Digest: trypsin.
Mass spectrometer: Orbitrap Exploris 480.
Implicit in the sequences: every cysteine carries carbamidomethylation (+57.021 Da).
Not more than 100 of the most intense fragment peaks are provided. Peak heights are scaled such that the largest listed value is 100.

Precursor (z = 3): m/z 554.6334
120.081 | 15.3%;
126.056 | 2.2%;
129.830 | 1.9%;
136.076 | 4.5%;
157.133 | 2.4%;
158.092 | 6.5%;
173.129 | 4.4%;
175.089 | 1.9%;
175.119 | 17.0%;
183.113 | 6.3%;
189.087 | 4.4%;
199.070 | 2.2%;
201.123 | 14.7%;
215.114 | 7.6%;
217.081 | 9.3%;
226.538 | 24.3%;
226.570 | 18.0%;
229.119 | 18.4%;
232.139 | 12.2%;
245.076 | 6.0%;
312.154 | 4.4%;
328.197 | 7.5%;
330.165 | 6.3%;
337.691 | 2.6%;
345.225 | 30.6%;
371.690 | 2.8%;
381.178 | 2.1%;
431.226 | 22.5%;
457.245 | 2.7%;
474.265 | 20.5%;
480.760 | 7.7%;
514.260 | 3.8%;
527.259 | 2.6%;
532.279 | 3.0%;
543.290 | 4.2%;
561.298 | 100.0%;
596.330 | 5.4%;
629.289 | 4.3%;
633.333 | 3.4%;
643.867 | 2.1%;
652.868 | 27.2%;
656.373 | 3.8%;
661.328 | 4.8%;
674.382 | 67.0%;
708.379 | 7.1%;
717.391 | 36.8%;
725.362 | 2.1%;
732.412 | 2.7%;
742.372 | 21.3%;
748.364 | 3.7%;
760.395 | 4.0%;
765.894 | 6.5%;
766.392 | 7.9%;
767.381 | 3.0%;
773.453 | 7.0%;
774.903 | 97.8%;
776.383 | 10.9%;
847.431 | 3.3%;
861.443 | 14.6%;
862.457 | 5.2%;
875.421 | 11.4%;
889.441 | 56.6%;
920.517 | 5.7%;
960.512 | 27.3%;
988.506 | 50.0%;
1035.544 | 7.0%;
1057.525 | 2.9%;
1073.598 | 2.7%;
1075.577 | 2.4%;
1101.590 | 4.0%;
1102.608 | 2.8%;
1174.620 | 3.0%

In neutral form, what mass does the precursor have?
1660.878 Da, where the mass equals 3 times (m/z − 1.00728).

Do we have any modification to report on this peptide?
None to report.

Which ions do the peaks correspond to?
175.119: y1
232.139: y2
345.225: y3
474.265: y4
561.298: y5
674.382: y6
337.691: y6++
773.453: y7
920.517: y8
1035.544: y9
596.330: y10++
652.868: y11++
717.391: y12++
774.903: y13++
229.119: b2
742.372: b6
371.690: b6++
889.441: b7
988.506: b8
1101.590: b9
158.092: y1-NH3
215.114: y2-NH3
328.197: y3-NH3
457.245: y4-NH3
543.290: y5-H2O
656.373: y6-H2O
1174.620: y10-NH3
643.867: y11-H2O++
708.379: y12-H2O++
765.894: y13-H2O++
766.392: y13-NH3++
201.123: a2
330.165: a3
861.443: a7
960.512: a8
1073.598: a9
189.087: internal-SE-CO
199.070: internal-SE-H2O
217.081: internal-SE
245.076: internal-DE
514.260: internal-DEIR
120.081: imm(F)

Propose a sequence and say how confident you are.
{"IDEIRDFVLSELGR": 0.99}

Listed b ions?
b2, b6, b7, b8 and b9.

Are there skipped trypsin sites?
The count is 1, after R5.

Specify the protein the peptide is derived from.
DUF2179 domain-containing protein (Ferpe_0307, H9UAA5), residues 213 to 226.

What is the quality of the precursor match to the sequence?
The calculated m/z is 554.6334, so the error is 0.0 ppm.